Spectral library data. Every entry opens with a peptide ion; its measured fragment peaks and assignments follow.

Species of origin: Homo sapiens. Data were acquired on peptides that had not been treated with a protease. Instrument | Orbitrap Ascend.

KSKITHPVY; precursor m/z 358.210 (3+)
110.071:26.37 imm(H)
115.087:7.46
119.049:14.31
120.081:16.76
123.044:16.60
129.102:56.05
136.076:97.61 imm(Y)
147.044:16.25
165.055:64.11
169.134:61.77
182.081:52.59 y1
188.071:23.82
197.129:7.74
216.134:10.27 b2
235.119:13.12
239.114:9.30
269.161:6.74
320.849:9.56
334.216:9.06
368.230:11.16
480.294:8.53 internal KITH
549.313:13.77
567.325:48.44
575.008:9.49
650.400:16.06
664.379:11.22
677.412:8.42 b6-H2O
678.400:45.41 b6-NH3
695.421:50.98 b6
725.406:17.70
735.453:13.45
747.451:19.97
763.447:9.07
764.478:21.74 a7
775.449:17.94 b7-NH3
792.471:30.83 b7
846.520:100.00
862.466:13.93
862.529:7.59
863.547:27.27
Estimated confidence: confident, 99%

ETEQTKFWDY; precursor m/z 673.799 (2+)
120.081:41.31 imm(F)
129.102:33.67
136.076:100.00 imm(Y)
140.071:34.89
165.055:46.63
182.081:90.82 y1
185.092:34.18
188.071:35.13
195.077:18.87
200.140:14.81
203.103:15.69 a2
213.087:26.83 b2-H2O
228.135:14.32
231.098:13.50 b2
251.103:23.14
251.150:23.60
259.123:30.37
279.098:14.45 y2-H2O
297.108:75.93 y2
317.176:45.56
342.130:17.03 b3-H2O
364.235:16.46
553.228:16.20
571.237:32.96 b5-H2O
577.281:17.88 internal KFWD
678.327:21.94
758.350:54.05 y5
828.389:21.18
846.401:61.57 b7-H2O
859.398:58.25 y6
864.414:21.57 b7
917.416:14.00
970.437:21.29 y7-NH3
987.461:41.02 y7
1014.471:14.29
1050.491:25.66 b8
1116.505:36.01 y8
1135.638:32.32
1147.504:75.83 b9-H2O
1165.518:18.64 b9
Estimated confidence: confident, 99%